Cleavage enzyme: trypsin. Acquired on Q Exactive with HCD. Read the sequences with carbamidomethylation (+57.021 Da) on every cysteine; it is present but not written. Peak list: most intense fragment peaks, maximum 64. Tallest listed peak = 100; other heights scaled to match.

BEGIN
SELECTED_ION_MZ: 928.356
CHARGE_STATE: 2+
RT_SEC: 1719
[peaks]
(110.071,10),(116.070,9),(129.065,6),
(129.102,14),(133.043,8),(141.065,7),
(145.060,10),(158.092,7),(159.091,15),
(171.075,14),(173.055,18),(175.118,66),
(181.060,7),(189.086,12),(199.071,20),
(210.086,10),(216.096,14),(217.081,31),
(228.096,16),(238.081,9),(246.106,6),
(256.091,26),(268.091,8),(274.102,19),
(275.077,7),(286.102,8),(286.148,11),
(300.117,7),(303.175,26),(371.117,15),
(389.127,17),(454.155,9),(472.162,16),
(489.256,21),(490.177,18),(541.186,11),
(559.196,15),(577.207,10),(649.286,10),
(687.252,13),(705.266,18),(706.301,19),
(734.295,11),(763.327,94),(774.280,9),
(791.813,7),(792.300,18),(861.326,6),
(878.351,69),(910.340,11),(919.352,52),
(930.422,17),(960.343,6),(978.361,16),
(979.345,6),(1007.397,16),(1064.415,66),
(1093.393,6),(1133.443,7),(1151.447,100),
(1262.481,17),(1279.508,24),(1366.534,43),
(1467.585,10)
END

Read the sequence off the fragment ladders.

Neutral precursor mass: 1854.697 Da, from m/z 928.356 at charge 2+.

Reading from the C-terminal end, the y series starts at water plus a proton (19.018):
y1 175.118: +156.100 = R
y2 303.175: +128.057 = Q
y3 489.256: +186.081 = W
y4 649.286: +160.030 = C(+57.02)
y5 706.301: +57.015 = G
y6 763.327: +57.026 = G
y7 878.351: +115.024 = D
y8 1007.397: +129.046 = E
y9 1064.415: +57.018 = G
y10 1151.447: +87.032 = S
y11 1279.508: +128.061 = Q
y12 1366.534: +87.026 = S
y13 1467.585: +101.051 = T
The whole peptide (MH+) lies 388.12 above the last y ion, matching a gap, left open

Reading the b ions from the N-terminus, with a proton (1.007) as the start:
b2 173.055: +172.048 = tentatively D + G, order unknown
b3 274.102: +101.047 = T
b4 389.127: +115.025 = D
b5 490.177: +101.050 = T
b6 577.207: +87.030 = S
b7 705.266: +128.059 = Q
b8 792.300: +87.034 = S
b ion 978.361: +186.061 = tentatively W, or A + D, or E + G, order unknown
b ion 1093.393: +115.032 = D

Partial sequence: {172.048}TDTSQSGEDGGCWQR.

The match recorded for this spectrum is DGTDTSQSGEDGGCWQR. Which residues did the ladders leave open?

DG weighs 172.048, for the gap of 172.048.
The whole peptide comes to 1854.707 Da, against 1854.697 measured.

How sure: 99%
Fragment matches:
- 1151.447: y10
- 763.327: y6
- 878.351: y7
- 175.118: y1
- 1064.415: y9
- 919.352: p-H2O(2+)
- 1366.534: y12
- 217.081: int TD
- 303.175: y2
- 256.091: b3-H2O
- 1279.508: y11
- 489.256: y3
- 199.071: int TD-H2O
- 274.102: b3
- 706.301: y5
- 490.177: b5
- 173.055: b2
- 792.300: b8
- 705.266: b7
- 1262.481: y11-NH3
- 389.127: b4
- 1007.397: y8
- 472.162: b5-H2O
- 978.361: b10
- 559.196: b6-H2O
- 159.091: W immonium
- 371.117: b4-H2O
- 171.075: int TS-H2O
- 216.096: int SQ
- 687.252: b7-H2O
- 189.086: int TS
- 286.148: y2-NH3
- 734.295: y13(2+)
- 1467.585: y13
- 577.207: b6
- 649.286: y4
- 145.060: a2
- 774.280: b8-H2O
- 133.043: C(cam) immonium
- 1133.443: y10-H2O
- 158.092: y1-NH3
- 791.813: y14(2+)
- 960.343: b10-H2O
- 861.326: y7-NH3
- 1093.393: b11
- 246.106: a3